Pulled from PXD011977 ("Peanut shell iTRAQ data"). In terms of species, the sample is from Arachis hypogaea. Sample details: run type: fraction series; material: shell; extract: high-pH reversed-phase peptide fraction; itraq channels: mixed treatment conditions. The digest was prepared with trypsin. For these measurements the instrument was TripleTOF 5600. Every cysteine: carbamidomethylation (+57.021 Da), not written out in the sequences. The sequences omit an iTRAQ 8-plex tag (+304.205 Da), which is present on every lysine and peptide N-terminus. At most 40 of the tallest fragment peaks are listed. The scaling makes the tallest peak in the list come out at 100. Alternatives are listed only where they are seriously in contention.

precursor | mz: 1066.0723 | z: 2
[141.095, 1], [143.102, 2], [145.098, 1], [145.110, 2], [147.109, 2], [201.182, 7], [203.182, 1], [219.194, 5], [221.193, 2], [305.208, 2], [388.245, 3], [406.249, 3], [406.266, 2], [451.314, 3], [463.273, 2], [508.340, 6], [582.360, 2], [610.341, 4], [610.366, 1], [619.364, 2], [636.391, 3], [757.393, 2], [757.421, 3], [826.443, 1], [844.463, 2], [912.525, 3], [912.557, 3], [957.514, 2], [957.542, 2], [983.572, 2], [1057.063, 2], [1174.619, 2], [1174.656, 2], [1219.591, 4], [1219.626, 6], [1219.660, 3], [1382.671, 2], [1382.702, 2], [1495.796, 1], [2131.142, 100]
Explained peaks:
451.31: y1 +K
508.34: y2 +G
636.39: y3 +Q
912.56: y5 +YI
1174.66: y7 +FD
406.27: b1 +T
463.27: b2 +G
610.34: b3 +F
757.42: b4 +F
844.46: b5 +S
957.54: b6 +L
1219.63: b8 +FD
1382.70: b9 +Y
1495.80: b10 +I
619.36: y3-NH3
826.44: b5-H2O
582.36: a3
1057.06: p-H2O^2
Leading candidate: TGFFSLFDYIQGK
Assignment confidence: very strong
Other possibilities: none
Monoisotopic mass: 2130.1611 Da
Explained intensity: 24%
Bonds covered: 11 of 12
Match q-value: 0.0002
Residues whose order the peaks leave open: F7-D8